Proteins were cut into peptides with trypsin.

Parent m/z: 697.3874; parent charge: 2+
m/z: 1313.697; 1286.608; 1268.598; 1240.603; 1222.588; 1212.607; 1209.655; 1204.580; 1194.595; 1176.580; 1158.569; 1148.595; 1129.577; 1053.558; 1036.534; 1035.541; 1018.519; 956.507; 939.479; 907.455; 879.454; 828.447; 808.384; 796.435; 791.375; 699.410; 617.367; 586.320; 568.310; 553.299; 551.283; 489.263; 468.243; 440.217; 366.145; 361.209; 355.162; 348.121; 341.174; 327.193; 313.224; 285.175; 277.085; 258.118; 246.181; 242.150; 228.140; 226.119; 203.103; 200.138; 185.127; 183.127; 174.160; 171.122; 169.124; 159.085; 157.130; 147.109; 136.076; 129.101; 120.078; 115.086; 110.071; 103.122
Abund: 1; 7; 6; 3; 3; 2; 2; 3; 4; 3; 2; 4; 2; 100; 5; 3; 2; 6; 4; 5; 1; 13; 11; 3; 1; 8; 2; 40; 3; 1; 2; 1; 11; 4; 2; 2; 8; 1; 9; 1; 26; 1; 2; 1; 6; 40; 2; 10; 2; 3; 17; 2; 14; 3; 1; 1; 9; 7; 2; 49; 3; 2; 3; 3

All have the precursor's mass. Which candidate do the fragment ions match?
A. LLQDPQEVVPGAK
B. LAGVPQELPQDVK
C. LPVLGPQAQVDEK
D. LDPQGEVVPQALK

Selected: B, LAGVPQELPQDVK.

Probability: 99%
Fragment ions: {"129.10": "y1-H2O", "185.13": "b2", "226.12": "internal PQ", "242.15": "b3", "246.18": "y2", "355.16": "internal PQE", "361.21": "y3", "440.22": "internal PQDV", "468.24": "internal PQEL", "489.26": "y4", "568.31": "y5-H2O", "586.32": "y5", "699.41": "y6", "828.45": "y7", "939.48": "y8-NH3", "956.51": "y8", "1035.54": "y9-H2O", "1036.53": "y9-NH3", "1053.56": "y9", "1148.60": "b11", "1209.66": "y11"}